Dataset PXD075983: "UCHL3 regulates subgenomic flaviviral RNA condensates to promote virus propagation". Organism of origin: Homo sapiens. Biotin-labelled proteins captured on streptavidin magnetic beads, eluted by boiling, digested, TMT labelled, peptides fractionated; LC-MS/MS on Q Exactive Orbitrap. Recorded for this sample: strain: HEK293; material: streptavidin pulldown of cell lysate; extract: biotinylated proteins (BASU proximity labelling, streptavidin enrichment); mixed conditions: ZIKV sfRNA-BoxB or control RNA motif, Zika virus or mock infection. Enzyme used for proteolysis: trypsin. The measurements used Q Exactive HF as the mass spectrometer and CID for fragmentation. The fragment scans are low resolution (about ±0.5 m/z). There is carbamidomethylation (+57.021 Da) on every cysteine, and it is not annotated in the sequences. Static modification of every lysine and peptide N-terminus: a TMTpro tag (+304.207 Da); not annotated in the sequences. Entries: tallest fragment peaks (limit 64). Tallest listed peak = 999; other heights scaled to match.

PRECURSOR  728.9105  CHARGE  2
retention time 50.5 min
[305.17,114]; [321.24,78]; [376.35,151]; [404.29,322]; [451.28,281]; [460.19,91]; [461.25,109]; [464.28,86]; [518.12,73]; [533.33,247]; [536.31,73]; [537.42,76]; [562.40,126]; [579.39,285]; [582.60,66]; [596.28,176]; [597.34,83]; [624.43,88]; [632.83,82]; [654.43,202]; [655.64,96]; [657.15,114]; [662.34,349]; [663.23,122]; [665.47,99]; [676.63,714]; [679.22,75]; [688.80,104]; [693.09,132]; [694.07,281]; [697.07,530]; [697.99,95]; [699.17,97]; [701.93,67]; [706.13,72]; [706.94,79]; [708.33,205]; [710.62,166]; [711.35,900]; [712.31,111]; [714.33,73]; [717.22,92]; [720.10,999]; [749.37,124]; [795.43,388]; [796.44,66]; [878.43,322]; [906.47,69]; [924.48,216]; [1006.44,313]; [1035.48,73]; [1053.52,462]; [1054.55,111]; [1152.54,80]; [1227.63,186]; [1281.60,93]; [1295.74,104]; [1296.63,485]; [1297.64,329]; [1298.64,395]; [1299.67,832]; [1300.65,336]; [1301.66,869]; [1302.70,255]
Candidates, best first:
  VEESEQK	high, 99%
PTMs: only the fixed ones | Chemical formula: C50[13C]14H107N11[15N]4O22 | Calculated monoisotopic mass: 1455.8066 Da | Explained intensity: 36% | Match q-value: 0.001 | From protein: Protein diaphanous homolog 2 (DIAPH2, O60879) | Protein's organism: Homo sapiens
Marked peaks: a1 = 376.35, b1 = 404.29, y1 = 451.28, b2 = 533.33, y2-17 = 562.40, y2 = 579.39, b3 = 662.34, b3+i = 663.23, y3 = 708.33, prec-18(2+) = 720.10, b4 = 749.37, y4 = 795.43, y4+i = 796.44, b5 = 878.43, y5-18 = 906.47, y5 = 924.48, b6 = 1006.44, y6-18 = 1035.48, y6 = 1053.52, y6+i = 1054.55